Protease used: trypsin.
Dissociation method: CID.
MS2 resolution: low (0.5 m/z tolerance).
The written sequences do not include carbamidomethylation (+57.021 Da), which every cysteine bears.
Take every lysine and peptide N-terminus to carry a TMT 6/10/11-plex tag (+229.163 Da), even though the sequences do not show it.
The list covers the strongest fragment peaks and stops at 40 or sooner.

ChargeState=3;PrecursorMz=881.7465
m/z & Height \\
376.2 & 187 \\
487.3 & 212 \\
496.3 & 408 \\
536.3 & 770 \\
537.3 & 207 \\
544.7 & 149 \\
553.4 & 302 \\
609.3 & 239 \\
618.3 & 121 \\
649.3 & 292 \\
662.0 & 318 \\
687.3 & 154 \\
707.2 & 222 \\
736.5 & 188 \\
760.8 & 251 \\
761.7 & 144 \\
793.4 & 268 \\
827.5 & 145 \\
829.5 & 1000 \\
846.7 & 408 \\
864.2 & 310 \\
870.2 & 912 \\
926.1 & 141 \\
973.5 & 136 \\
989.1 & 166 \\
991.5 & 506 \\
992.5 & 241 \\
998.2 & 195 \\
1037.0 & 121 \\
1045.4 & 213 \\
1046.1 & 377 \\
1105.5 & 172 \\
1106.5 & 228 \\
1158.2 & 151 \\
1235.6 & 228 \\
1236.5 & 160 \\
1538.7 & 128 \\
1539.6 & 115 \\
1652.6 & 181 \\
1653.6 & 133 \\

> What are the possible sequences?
{"TCTDPNSTESSENPTGSLCK": "firm, 99%"}

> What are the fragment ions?
ion	m/z
y1	376.2
y7(2+)	496.3
y2	536.3
y2 iso1	537.3
y8(2+)	553.4
b9(2+) or y9(2+)	618.3
y3	649.3
b10(2+)	662.0
b4	707.2
y4	736.5
y5	793.4
b15(2+)	926.1
y7-H2O	973.5
b17-H2O(2+)	989.1
y7	991.5
y7 iso1	992.5
b17(2+)	998.2
b18-H2O(2+)	1045.4
y8	1105.5
b8	1106.5
b9	1235.6
b9 iso1	1236.5
b12	1538.7
b12 iso1	1539.6
b13	1652.6
b13 iso1	1653.6